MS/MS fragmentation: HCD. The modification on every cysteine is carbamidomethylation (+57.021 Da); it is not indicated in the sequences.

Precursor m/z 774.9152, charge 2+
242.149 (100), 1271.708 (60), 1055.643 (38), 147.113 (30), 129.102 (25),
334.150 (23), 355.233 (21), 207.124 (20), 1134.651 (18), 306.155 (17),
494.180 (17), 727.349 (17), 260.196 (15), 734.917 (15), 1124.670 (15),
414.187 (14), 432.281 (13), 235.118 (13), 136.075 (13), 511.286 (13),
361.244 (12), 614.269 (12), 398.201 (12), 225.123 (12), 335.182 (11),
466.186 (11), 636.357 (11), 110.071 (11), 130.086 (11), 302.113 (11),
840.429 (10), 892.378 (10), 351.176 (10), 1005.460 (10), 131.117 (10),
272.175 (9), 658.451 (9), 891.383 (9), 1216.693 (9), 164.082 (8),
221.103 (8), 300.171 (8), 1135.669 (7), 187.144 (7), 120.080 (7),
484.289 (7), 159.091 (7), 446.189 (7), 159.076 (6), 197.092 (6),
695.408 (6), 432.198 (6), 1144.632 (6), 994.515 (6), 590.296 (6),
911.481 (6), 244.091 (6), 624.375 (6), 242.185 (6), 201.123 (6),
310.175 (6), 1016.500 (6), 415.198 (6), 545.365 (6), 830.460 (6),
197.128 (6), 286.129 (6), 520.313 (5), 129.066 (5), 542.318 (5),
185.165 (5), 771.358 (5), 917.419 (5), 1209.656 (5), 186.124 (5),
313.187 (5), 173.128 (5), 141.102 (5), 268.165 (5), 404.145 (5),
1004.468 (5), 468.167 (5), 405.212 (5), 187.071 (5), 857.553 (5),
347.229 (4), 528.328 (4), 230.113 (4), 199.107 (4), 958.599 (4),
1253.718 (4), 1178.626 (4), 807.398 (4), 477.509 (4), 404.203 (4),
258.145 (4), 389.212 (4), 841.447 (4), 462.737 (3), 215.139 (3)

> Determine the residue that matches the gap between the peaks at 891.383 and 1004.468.
A residue mass of 113.084, that of leucine or isoleucine (L/I), matches the observed gap of 113.085.

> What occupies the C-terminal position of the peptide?
Lysine (K)

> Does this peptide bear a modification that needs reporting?
The answer is yes: acetylation on the N-terminus.

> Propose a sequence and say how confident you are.
[Acetyl]-GPHCPTAQLIATLK - 0.99

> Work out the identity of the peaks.
y1	147.113
y2	260.196
y3	361.244
y4	432.281
y5	545.365
y6	658.451
y8	857.553
y9	958.599
y10	1055.643
y10^2	528.328
b2	197.092
b3	334.150
b4	494.180
b8	891.383
b8^2	446.189
b9	1004.468
y1-18	129.102
y1-17	130.086
y2-18	242.185
a3	306.155
a4	466.186
int. AQL	313.187
int. QLI	355.233
int. PTAQ	398.201
int. PTAQL	511.286
int. PTAQLI	624.375
imm H	110.071

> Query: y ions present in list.
y1, y2, y3, y4, y5, y6, y8, y9 and y10.

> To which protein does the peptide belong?
Platelet factor 4 variant (PF4V1, P10720), residues 67 to 80; the same sequence is also encoded elsewhere (other genes: 1).